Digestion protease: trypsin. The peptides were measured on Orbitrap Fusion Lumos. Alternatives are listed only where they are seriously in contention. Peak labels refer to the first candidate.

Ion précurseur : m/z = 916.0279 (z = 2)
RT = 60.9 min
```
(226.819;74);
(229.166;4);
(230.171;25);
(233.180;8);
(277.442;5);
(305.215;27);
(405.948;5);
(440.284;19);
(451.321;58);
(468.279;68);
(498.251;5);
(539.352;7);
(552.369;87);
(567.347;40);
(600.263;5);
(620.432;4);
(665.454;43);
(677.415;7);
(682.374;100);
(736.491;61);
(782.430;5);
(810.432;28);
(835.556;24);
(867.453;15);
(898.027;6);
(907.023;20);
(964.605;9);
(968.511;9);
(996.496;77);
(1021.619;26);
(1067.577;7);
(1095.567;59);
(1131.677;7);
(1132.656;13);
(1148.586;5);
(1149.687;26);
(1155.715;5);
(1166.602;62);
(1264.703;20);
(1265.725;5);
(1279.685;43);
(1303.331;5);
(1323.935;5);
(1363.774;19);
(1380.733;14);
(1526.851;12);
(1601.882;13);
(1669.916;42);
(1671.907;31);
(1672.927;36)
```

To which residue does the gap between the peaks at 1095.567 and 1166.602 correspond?
For a gap of 71.035, the match is alanine (A), with residue mass 71.037.

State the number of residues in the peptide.
Residue count: 11.

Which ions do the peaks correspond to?
305.215 (cleaved tag); 440.284 (a1); 451.321 (y1); 468.279 (b1); 539.352 (a2); 552.369 (y2); 567.347 (b2); 665.454 (y3); 682.374 (b3); 736.491 (y4); 810.432 (b4); 835.556 (y5); 867.453 (b5); 907.023 (prec-H2O^2); 964.605 (y6); 996.496 (b6); 1021.619 (y7); 1067.577 (a7); 1095.567 (b7); 1131.677 (y8-H2O); 1132.656 (y8-NH3); 1148.586 (b8-H2O); 1149.687 (y8); 1166.602 (b8); 1264.703 (y9); 1279.685 (b9); 1363.774 (y10); 1380.733 (b10)

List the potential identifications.
1) [TMTpro]-YVDQGEVAITK[TMTpro], probability 0.99

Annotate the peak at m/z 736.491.
The m/z 736.491 peak is y4, meaning the last 4 residues (AITK), charge 1+.

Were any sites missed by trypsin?
Zero missed sites.

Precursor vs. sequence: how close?
With a calculated m/z of 916.0265, the error comes to +1.5 ppm.